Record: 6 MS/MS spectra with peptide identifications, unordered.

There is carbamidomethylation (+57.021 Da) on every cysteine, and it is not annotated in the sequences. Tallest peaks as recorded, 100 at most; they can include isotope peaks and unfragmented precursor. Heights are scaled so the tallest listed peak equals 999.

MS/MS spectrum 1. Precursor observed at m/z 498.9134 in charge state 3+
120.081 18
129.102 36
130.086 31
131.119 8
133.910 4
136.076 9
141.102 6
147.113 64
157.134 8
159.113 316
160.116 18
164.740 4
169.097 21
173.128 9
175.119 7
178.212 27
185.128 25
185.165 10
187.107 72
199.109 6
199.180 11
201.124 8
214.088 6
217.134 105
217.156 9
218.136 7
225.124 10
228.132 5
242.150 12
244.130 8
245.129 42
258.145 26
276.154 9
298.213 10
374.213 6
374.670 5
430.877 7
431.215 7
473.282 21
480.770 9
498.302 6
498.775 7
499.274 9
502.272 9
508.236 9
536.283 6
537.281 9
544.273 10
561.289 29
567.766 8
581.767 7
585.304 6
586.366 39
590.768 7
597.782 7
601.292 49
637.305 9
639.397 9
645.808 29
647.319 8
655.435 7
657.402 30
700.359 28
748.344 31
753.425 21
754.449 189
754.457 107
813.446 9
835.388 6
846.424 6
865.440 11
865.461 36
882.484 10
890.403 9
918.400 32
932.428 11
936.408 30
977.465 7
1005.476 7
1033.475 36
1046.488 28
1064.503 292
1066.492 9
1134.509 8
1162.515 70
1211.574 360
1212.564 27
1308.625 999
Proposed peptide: SVPFSMREPSTEK
How sure: 0.90
Fragment assignments: 147.113 y1, 276.154 y2, 561.289 y5, 846.424 y7, 977.465 y8, 1064.503 y9, 1211.574 y10, 1308.625 y11, 187.107 b2, 129.102 y1-H2O, 130.086 y1-NH3, 258.145 y2-H2O, 1046.488 y9-H2O, 597.782 y10-NH3++, 645.808 y11-H2O++, 169.097 b2-H2O, 601.292 b11-H2O++, 159.113 a2, 217.134 internal-PF-CO, 245.129 internal-PF, 748.344 internal-PFSMRE, 120.081 immonium F, 160.116 a2 13C, 218.136 internal-PF-CO 13C

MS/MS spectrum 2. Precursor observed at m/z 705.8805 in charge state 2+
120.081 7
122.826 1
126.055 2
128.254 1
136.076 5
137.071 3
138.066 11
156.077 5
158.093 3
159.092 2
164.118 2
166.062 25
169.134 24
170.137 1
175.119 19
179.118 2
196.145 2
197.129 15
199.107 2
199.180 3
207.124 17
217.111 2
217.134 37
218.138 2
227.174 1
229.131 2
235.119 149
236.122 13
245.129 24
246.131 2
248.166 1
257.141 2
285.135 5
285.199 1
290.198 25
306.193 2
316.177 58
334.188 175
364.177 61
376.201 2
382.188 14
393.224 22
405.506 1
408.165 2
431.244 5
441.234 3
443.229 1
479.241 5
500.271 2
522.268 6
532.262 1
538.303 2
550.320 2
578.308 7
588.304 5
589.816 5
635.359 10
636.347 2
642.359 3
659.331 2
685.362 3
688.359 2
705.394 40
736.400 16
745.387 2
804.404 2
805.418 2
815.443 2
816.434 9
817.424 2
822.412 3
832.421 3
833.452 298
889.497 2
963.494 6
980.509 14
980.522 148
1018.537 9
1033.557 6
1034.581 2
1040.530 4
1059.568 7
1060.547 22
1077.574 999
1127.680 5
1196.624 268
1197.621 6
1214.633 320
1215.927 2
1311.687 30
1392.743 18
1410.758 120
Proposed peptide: VPHPFPTLEFAR
How sure: 0.99
Fragment assignments: 175.119 y1, 393.224 y3, 522.268 y4, 736.400 y6, 833.452 y7, 980.522 y8, 1077.574 y9, 1214.633 y10, 1311.687 y11, 197.129 b2, 334.188 b3, 431.244 b4, 578.308 b5, 889.497 b8, 1018.537 b9, 158.093 y1-NH3, 229.131 y2-NH3, 376.201 y3-NH3, 815.443 y7-H2O, 963.494 y8-NH3, 1059.568 y9-H2O, 1060.547 y9-NH3, 1196.624 y10-H2O, 179.118 b2-H2O, 316.177 b3-H2O, 169.134 a2, 306.193 a3, 1410.758 p, 199.107 internal-PT, 207.124 internal-PH-CO, 217.134 internal-PF-CO, 235.119 internal-PH, 245.129 internal-PF, 382.188 internal-HPF, 441.234 internal-PTLE, 443.229 internal-PFPT, 479.241 internal-PHPF, 588.304 internal-PTLEF, 120.081 immonium F, 170.137 a2 13C, 218.138 internal-PF-CO 13C, 236.122 internal-PH 13C, 246.131 internal-PF 13C, 1197.621 y10-H2O 13C

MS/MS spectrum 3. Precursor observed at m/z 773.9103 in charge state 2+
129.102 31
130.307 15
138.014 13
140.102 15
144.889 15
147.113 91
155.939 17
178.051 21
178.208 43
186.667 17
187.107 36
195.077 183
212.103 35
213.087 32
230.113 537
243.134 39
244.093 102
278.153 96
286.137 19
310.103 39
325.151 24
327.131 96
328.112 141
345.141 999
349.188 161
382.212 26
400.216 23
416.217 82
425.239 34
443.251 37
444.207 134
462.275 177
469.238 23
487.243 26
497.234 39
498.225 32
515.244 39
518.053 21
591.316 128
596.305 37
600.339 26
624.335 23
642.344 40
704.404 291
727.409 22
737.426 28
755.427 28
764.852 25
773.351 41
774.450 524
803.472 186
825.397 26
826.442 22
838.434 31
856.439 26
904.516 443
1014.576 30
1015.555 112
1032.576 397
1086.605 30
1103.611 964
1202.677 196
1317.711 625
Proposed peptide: TQDVAQTVLEIAMK
How sure: 0.99
Fragment assignments: 147.113 y1, 278.153 y2, 349.188 y3, 462.275 y4, 591.316 y5, 704.404 y6, 803.472 y7, 904.516 y8, 1032.576 y9, 1103.611 y10, 1202.677 y11, 1317.711 y12, 230.113 b2, 345.141 b3, 444.207 b4, 515.244 b5, 129.102 y1-H2O, 1015.555 y9-NH3, 212.103 b2-H2O, 213.087 b2-NH3, 327.131 b3-H2O, 328.112 b3-NH3, 497.234 b5-H2O, 416.217 a4, 243.134 internal-LE, 244.093 internal-QD, 286.137 internal-DVA, 400.216 internal-VAQT, 443.251 internal-TVLE

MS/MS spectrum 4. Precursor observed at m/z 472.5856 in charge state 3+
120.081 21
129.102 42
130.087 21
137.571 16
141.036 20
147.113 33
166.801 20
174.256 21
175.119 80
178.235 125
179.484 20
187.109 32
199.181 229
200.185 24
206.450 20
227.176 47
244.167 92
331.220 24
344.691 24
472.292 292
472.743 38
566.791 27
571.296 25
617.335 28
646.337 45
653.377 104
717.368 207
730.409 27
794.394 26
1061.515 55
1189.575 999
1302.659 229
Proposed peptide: LLGACEALAGERR
How sure: 0.99
Fragment assignments: 175.119 y1, 331.220 y2, 1061.515 y9, 1189.575 y11, 1302.659 y12, 227.176 b2, 571.296 y5-NH3, 199.181 a2, 200.185 a2 13C

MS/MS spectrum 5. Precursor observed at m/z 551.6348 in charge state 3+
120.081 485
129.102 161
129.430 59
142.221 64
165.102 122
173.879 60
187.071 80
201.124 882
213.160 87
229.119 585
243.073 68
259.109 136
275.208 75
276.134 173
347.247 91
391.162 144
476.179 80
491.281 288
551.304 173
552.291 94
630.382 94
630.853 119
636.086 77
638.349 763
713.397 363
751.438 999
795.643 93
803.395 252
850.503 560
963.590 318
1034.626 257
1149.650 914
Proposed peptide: VEFQDALVLFSEKK
How sure: 0.99
Fragment assignments: 275.208 y2, 491.281 y4, 638.349 y5, 751.438 y6, 850.503 y7, 963.590 y8, 1034.626 y9, 1149.650 y10, 229.119 b2, 803.395 b7, 129.102 y1-H2O, 630.853 y11-NH3++, 201.124 a2, 187.071 internal-DA, 213.160 internal-LV, 276.134 internal-FQ, 391.162 internal-FQD, 120.081 immonium F

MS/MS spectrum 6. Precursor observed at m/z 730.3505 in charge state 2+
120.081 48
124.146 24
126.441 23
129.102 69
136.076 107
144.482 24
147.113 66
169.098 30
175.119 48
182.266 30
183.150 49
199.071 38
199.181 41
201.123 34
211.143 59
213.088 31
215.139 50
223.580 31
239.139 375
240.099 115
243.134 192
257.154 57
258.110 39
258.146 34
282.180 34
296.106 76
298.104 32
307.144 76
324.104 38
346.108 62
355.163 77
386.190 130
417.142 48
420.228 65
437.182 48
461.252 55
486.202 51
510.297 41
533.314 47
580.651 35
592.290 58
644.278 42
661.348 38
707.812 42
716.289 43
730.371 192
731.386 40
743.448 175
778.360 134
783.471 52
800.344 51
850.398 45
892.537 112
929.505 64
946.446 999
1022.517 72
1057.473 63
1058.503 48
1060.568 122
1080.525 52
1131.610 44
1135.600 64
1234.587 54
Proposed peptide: (+42.01)-TLEQPAGEMWQK
How sure: 0.99
Fragment assignments: 147.113 y1, 461.252 y3, 592.290 y4, 778.360 y6, 946.446 y8, 257.154 b2, 386.190 b3, 129.102 y1-H2O, 258.146 y2-NH3, 1057.473 y9-NH3, 239.139 b2-H2O, 850.398 b8-H2O, 169.098 internal-PA, 215.139 internal-LE-CO, 240.099 internal-EQ-H2O, 243.134 internal-LE, 258.110 internal-EQ, 355.163 internal-EQP, 486.202 internal-PAGEM

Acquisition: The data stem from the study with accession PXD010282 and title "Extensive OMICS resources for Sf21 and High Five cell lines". Species listed for the study: Spodoptera frugiperda and Trichoplusia ni. enzyme=trypsin. Multiply charged fragments may be listed at their singly charged m/z, since the data were charge-deconvoluted.